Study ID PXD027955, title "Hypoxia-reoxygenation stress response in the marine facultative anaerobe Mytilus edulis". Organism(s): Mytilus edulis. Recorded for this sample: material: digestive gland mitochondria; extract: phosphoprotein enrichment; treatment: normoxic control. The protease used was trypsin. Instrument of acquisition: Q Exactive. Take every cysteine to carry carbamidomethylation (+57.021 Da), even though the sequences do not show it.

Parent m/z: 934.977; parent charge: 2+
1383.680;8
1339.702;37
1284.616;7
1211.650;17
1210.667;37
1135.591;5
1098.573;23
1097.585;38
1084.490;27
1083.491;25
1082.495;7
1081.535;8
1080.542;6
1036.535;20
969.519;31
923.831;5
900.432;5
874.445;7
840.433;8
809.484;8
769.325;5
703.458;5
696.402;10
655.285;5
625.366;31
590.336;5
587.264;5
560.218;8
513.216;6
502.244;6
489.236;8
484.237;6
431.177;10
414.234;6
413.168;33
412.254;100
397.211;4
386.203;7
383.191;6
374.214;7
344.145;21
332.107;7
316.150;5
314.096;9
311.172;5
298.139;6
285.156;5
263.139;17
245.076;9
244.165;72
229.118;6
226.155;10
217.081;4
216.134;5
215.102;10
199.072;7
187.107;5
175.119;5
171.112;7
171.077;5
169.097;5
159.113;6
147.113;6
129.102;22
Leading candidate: VDESVEIQCIAGGVPAPK 0.99
Chemical formula: C80H133N21O28S | Theoretical neutral mass: 1867.9350 Da | Matched intensity: 64% | Source protein: NRCAM (MEDL_4160, A0A8S3Q1P9) | Order taken from the database: V1-D2, G12-V14, P15-A16
Annotated peaks: y4+ (412.254); y2+ (244.165); y11+ (1097.585); y13+ (1339.702); y12+ (1210.667); b4-H2O+ (413.168); y10+ (969.519); y7+ (625.366); y1-H2O+ (129.102); b3+ (344.145); b2+ (215.102); y2-H2O+ (226.155); y8+ (696.402); b4+ (431.177); internal DE (245.076); internal DES-H2O (314.096); y9+ (809.484); internal DES (332.107); internal ES-H2O (199.072); internal VE (229.118); y11-NH3+ (1080.542); y1+ (147.113); b8+ (900.432); a2+ (187.107); a3+ (316.150); internal GGVP (311.172); internal PA (169.097); internal AGGV (285.156); internal ES (217.081)